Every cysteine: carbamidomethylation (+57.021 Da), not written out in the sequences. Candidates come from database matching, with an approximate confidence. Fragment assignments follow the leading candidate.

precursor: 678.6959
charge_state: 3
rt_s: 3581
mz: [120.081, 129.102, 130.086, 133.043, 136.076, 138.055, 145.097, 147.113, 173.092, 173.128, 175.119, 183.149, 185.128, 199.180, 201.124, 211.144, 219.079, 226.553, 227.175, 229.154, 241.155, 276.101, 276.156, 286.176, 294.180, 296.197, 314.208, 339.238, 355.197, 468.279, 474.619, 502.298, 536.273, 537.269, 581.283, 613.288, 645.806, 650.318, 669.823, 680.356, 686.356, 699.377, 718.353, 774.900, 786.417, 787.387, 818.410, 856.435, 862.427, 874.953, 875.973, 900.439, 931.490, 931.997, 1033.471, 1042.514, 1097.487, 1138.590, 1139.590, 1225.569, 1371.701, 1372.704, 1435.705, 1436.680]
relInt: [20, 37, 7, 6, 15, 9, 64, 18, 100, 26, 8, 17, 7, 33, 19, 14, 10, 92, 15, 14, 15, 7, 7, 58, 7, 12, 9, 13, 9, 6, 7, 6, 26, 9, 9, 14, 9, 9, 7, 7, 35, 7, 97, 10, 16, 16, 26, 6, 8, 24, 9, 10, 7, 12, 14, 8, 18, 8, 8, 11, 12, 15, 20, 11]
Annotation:
* 129.102 = y1-18
* 130.086 = y1-17
* 136.076 = Y immonium
* 145.097 = a2
* 147.113 = y1
* 173.092 = b2
* 173.128 = internal IS-28
* 183.149 = internal IP-28
* 185.128 = internal AL
* 199.180 = internal LI-28
* 201.124 = internal IS
* 211.144 = internal IP
* 227.175 = internal LI
* 276.156 = y2
* 286.176 = b3
* 296.197 = internal LIS-18
* 314.208 = internal LIS
* 339.238 = internal PLK
* 468.279 = b5-18
* 536.273 = y4
* 613.288 = y9(2+)
* 650.318 = y5
* 669.823 = y10(2+)
* 686.356 = y11-64(2+)
* 718.353 = y11(2+)
* 774.900 = y12(2+)
* 786.417 = y13-64(2+)
* 787.387 = y6
* 818.410 = y13(2+)
* 874.953 = y14(2+)
* 931.490 = y15(2+)
* 931.997 = y15(2+) 13C
* 1033.471 = y8-64
* 1097.487 = y8
* 1225.569 = y9
* 1371.701 = y11-64
* 1372.704 = y11-64 13C
* 1435.705 = y11
Best candidate: TALISIPLKYM[Oxidation]HNPYEK
Probability: 99%
Modified residues: oxidation on M11; Chemical formula: C94H148N22O26S; Theoretical neutral mass: 2033.0656 Da; Mass error: +0.1 ppm; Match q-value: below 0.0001; Order not shown by the fragments: T1-A2, Y10-M11, P14-Y15

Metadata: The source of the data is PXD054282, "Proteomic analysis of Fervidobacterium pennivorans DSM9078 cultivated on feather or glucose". Sample source (organism): Fervidobacterium pennivorans DSM 9078. Experimental condition: strain: DSM 9078; genome: CP003260. Proteolysis: trypsin. MS instrument: Orbitrap Exploris 480.